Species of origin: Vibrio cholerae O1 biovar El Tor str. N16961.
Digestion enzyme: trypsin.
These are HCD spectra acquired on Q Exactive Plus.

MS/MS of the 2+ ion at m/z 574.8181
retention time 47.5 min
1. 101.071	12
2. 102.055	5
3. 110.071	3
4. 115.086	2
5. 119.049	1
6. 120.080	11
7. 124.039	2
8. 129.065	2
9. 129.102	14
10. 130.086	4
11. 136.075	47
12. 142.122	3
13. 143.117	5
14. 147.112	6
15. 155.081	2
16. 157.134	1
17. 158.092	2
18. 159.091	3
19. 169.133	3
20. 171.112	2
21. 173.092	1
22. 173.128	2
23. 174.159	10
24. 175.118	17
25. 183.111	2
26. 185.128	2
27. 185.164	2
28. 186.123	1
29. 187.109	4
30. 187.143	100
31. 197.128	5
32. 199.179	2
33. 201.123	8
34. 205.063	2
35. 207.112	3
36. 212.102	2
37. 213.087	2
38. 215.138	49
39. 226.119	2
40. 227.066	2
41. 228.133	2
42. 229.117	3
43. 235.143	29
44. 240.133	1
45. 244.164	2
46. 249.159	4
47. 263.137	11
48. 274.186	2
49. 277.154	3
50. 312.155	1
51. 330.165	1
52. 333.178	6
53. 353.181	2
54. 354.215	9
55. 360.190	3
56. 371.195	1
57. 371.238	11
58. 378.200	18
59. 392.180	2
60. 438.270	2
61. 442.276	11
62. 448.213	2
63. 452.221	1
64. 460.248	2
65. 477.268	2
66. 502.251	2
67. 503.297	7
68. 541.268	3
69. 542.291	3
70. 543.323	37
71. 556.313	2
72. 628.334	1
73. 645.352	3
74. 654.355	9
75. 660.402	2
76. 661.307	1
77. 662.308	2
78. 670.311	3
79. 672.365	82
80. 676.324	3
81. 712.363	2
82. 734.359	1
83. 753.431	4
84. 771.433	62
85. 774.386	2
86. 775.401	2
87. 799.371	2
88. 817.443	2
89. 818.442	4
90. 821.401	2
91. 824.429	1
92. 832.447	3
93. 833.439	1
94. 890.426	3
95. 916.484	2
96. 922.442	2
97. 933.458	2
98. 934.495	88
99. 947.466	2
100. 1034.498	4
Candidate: TLYVETAPVR
Estimated confidence: 0.99
Could also be: none in contention
Modified residues: none
Molecular formula: C52H85N13O16
Calculated mass: 1147.6237 Da
Matched intensity: 75%
Backbone bonds with an ion: 8 of 9
Protein's organism: Vibrio cholerae
Measured neutral mass: 1147.622 Da
Annotation: imm(E) 102.06, imm(Y) 136.08, internal TA-H2O 155.08, y1-NH3 158.09, internal TA 173.09, y1 175.12, a2 187.14, b2-H2O 197.13, internal VE-CO 201.12, b2 215.14, internal VE 229.12, internal YV-CO 235.14, internal LY-CO 249.16, internal YV 263.14, y2 274.19, internal LY 277.15, internal VET-H2O 312.16, internal VET 330.17, y3-NH3 354.22, b3-H2O 360.19, y3 371.24, b3 378.20, internal YVE 392.18, y4 442.28, b4 477.27, y5 543.32, y6-H2O 654.36, y6 672.37, y7 771.43, y8-H2O 916.48, y8 934.50